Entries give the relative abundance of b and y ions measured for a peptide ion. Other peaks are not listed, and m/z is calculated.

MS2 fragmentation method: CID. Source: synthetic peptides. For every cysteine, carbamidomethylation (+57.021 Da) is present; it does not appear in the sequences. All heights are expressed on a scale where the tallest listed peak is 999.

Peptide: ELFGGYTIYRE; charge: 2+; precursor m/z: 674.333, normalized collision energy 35
243.134:100 [b2+]
304.162:240 [y2+]
341.182:10 [y5++]
390.202:50 [b3+]
447.224:30 [b4+]
451.224:10 [y7++]
467.225:999 [y3+]
479.735:80 [y8++]
504.245:50 [b5+]
553.269:769 [y9++]
580.309:380 [y4+]
600.806:270 [b10++]
609.811:80 [y10++]
667.309:20 [b6+]
681.357:769 [y5+]
768.356:70 [b7+]
844.420:290 [y6+]
881.440:130 [b8+]
901.441:330 [y7+]
958.463:729 [y8+]
1044.504:60 [b9+]
1105.531:480 [y9+]
1200.605:20 [b10+]

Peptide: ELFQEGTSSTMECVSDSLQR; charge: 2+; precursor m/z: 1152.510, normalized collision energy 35
390.202:11 [b3+]
416.262:90 [y3+]
503.294:359 [y4+]
518.261:45 [b4+]
618.321:236 [y5+]
647.304:123 [b5+]
663.295:22 [y11++]
704.325:34 [b6+]
705.353:999 [y6+]
706.811:382 [y12++]
800.851:11 [y14++]
804.421:303 [y7+]
805.373:213 [b7+]
829.361:34 [y15++]
892.405:135 [b8+]
893.883:90 [y16++]
957.912:415 [y17++]
964.452:943 [y8+]
979.437:79 [b9+]
1031.446:561 [y18++]
1080.484:101 [b10+]
1087.988:348 [y19++]
1093.494:797 [y9+]
1211.525:90 [b11+]
1224.535:483 [y10+]
1325.582:460 [y11+]
1340.568:191 [b12+]
1412.615:606 [y12+]
1499.646:550 [y13+]
1500.598:449 [b13+]
1599.667:225 [b14+]
1600.694:326 [y14+]
1657.716:438 [y15+]
1686.699:67 [b15+]
1786.758:202 [y16+]
1801.725:112 [b16+]
1888.758:56 [b17+]

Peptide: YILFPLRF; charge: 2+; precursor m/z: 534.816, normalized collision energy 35
266.666:10 [y4++]
277.155:480 [b2+]
322.187:40 [y2+]
390.239:320 [b3+]
396.742:40 [y6++]
435.271:10 [y3+]
452.276:80 [b7++]
453.284:30 [y7++]
679.393:440 [y5+]
792.477:999 [y6+]
903.545:30 [b7+]

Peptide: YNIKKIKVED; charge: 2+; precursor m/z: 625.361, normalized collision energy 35
263.087:50 [y2+]
278.114:490 [b2+]
362.156:50 [y3+]
391.198:100 [b3+]
430.266:20 [y7++]
444.787:70 [b7++]
486.808:160 [y8++]
490.251:160 [y4+]
494.321:200 [b8++]
519.293:50 [b4+]
543.830:180 [y9++]
558.842:999 [b9++]
603.335:260 [y5+]
647.388:80 [b5+]
731.430:340 [y6+]
760.472:200 [b6+]
859.525:330 [y7+]
888.567:90 [b7+]
972.609:150 [y8+]
987.635:170 [b8+]

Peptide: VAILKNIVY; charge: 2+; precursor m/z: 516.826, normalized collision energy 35
171.113:40 [b2+]
182.081:370 [y1+]
281.150:90 [y2+]
284.197:70 [b3+]
376.755:140 [b7++]
397.281:100 [b4+]
426.289:549 [b8++]
431.773:190 [y7++]
508.277:70 [y4+]
525.376:20 [b5+]
636.372:100 [y5+]
639.419:10 [b6+]
749.456:130 [y6+]
752.503:350 [b7+]
851.571:999 [b8+]
862.540:130 [y7+]
933.577:10 [y8+]

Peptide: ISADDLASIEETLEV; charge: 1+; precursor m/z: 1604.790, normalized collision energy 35
502.214:49 [b5+]
615.298:33 [b6+]
686.336:131 [b7+]
773.368:82 [b8+]
886.452:311 [b9+]
990.499:16 [y9+]
1015.494:131 [b10+]
1103.583:49 [y10+]
1144.537:262 [b11+]
1245.584:328 [b12+]
1358.669:672 [b13+]
1487.711:999 [b14+]
1491.706:16 [y14+]